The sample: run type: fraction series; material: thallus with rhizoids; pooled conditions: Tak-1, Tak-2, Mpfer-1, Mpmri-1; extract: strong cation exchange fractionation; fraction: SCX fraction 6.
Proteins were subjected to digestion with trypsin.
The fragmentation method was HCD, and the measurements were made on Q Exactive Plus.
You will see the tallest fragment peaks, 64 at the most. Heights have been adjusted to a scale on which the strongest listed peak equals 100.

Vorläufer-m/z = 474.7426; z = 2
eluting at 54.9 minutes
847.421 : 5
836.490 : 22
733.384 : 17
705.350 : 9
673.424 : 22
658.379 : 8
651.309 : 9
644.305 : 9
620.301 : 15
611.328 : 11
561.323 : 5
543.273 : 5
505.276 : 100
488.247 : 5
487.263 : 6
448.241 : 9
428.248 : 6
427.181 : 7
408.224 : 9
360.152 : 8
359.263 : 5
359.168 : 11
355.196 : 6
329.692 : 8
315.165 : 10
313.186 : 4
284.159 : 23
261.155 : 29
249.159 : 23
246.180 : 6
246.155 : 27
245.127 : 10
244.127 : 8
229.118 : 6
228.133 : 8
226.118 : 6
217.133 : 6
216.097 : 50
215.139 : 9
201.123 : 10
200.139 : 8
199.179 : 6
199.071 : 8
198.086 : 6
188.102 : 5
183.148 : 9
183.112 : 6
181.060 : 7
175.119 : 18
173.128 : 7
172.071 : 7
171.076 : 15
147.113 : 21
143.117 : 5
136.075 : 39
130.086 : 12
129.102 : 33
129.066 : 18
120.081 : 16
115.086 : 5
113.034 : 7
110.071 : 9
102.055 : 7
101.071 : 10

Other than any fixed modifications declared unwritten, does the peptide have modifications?
Nope.

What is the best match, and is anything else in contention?
#1 TNLDPFNK	almost certain, 99%

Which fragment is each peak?
147.113 = y1, 261.155 = y2, 408.224 = y3, 505.276 = y4, 620.301 = y5, 733.384 = y6, 847.421 = y7, 216.097 = b2, 129.102 = y1-18, 130.086 = y1-17, 244.127 = y2-17, 487.263 = y4-18, 488.247 = y4-17, 198.086 = b2-18, 199.071 = b2-17, 427.181 = b4-17, 188.102 = a2, 359.168 = PFN internal, 360.152 = DPF internal, 120.081 = imm F

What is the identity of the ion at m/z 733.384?
Identity of m/z 733.384: y6 - the last 6 residues (LDPFNK), charge 1+.

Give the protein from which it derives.
Uncharacterized protein (Mp_7g13400, A0AAF6BZ56), residues 1335 to 1342; the same sequence is also encoded elsewhere (other genes: 1).

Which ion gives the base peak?
m/z 505.276 is assigned as y4, that is, the last 4 residues (PFNK), charge 1+.